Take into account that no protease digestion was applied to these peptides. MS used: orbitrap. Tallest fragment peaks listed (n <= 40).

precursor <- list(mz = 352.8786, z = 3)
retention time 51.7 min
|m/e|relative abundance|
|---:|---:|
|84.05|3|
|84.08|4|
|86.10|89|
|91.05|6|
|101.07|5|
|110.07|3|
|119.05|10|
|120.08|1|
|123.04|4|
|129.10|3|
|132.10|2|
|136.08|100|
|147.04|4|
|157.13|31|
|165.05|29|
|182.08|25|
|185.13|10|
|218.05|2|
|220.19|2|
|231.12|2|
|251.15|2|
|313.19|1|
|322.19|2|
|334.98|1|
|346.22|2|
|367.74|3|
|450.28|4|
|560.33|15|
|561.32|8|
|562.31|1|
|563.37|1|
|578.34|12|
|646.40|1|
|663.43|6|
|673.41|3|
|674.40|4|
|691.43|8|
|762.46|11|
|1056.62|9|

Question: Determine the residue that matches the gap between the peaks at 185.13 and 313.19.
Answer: It works out to 128.06, which fits glutamine (Q) (residue mass 128.06).

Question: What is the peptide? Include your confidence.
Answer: ALQKHLALY
Probability: 99%

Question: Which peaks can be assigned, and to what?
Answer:
182.08  y1
185.13  b2
313.19  b3
578.34  b5
691.43  b6
346.22  b6++
762.46  b7
560.33  b5-H2O
561.32  b5-NH3
673.41  b6-H2O
674.40  b6-NH3
157.13  a2
663.43  a6
1056.62  p
251.15  HL internal
322.19  HLA internal
450.28  KHLA internal
84.05  imm Q-NH3
84.08  imm K-NH3
86.10  imm L/I
101.07  imm Q
110.07  imm H
136.08  imm Y

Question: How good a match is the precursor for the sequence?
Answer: The m/z calculates to 352.8782, so the error is +1.1 ppm.